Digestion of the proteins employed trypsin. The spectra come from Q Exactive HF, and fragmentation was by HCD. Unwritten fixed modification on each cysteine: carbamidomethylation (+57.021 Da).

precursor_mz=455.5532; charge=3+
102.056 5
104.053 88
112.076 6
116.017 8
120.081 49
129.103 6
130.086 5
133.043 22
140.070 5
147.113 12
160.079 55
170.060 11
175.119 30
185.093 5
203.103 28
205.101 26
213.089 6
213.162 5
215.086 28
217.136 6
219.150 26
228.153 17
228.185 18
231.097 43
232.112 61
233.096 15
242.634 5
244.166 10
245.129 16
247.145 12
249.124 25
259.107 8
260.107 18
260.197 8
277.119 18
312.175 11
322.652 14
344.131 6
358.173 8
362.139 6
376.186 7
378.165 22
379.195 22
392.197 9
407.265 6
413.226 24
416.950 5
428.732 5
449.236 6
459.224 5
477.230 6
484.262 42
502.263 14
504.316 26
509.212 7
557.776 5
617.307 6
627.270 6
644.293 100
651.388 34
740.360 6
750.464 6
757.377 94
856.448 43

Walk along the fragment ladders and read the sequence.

Precursor record: m/z 455.5532 | charge 3+ | neutral mass 1363.638 Da.

y series, C-terminal residue first, counted from water plus a proton (19.018):
y1 175.119: +156.101 = R
y2 312.175: +137.056 = H
y3 413.226: +101.051 = T
y4 484.262: +71.036 = A
y5 644.293: +160.031 = C(+57.02)
y6 757.377: +113.084 = L/I
y7 856.448: +99.071 = V
Last y ion to MH+: 508.20 = unidentified residues

We read the b series from the N-terminus, starting from a proton (1.007):
b2 233.096: +232.089 = a gap that could be M + T
b3 362.139: +129.043 = E
b4 509.212: +147.073 = F

From these steps alone: [gap 232.089]EFVLCATHR. I and L are not distinguished.

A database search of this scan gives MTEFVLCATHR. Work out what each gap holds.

The gap of 232.089 is MT, calculated 232.088.
The peptide's calculated mass is 1363.638 Da.

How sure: 99%
Ion assignments:
Imm-E: 102.056
Imm-M: 104.053
Imm-F: 120.081
Imm-C(cam): 133.043
y1: 175.119
internal TE-CO: 203.103
a2: 205.101
internal TE-H2O: 213.089
internal VL: 213.162
b2-H2O: 215.086
internal FV-CO: 219.150
internal TE: 231.097
b2: 233.096
y4^2: 242.634
internal FV: 247.145
internal EF-CO: 249.124
internal EF-H2O: 259.107
internal EF: 277.119
y2: 312.175
y5^2: 322.652
b3-H2O: 344.131
b3: 362.139
internal EFV: 376.186
internal TEF: 378.165
y6^2: 379.195
y3: 413.226
y7^2: 428.732
y4: 484.262
y8^2: 502.263
b4: 509.212
y9-H2O^2: 557.776
y10^2: 617.307
y5-NH3: 627.270
y5: 644.293
y6-NH3: 740.360
y6: 757.377
y7: 856.448